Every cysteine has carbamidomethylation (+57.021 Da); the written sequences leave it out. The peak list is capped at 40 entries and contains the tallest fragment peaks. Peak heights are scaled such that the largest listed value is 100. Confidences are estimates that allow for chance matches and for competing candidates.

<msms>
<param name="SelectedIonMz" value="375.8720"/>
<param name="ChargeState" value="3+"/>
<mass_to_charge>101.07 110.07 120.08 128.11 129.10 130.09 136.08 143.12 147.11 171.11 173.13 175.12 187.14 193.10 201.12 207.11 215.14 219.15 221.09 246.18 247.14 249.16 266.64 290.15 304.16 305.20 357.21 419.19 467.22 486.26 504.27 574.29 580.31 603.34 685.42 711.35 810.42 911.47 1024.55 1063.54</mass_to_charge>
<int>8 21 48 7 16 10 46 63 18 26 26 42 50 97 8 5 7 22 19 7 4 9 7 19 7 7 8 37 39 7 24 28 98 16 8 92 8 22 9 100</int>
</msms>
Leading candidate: TLTVHGDQVR (high)
Modifications: none | Calculated monoisotopic mass: 1124.5938 Da | Precursor error: +0.3 ppm | Explained intensity: 28% | Cleavages seen: 6 of 9 | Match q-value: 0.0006 | Residues the ladder does not order: G6-V9
Explained peaks:
175.12: y1
574.29: y5
711.35: y6
810.42: y7
911.47: y8
1024.55: y9
215.14: b2
504.27: y9-NH3(2+)
187.14: a2
101.07: immonium Q
110.07: immonium H

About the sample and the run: The sample was taken from Nicotiana benthamiana. Recorded for this sample: material: leaf nuclear fractions and isolated Cajal bodies; extract: fluorescence-activated sorted nuclei and particles, crosslink reversed; method: label-free, Orbitrap Exploris 480, top20 HCD; pooled peak list. The protease here was trypsin. These are deconvoluted peaks, so an ion of higher charge, the precursor included, can appear at its 1+ m/z.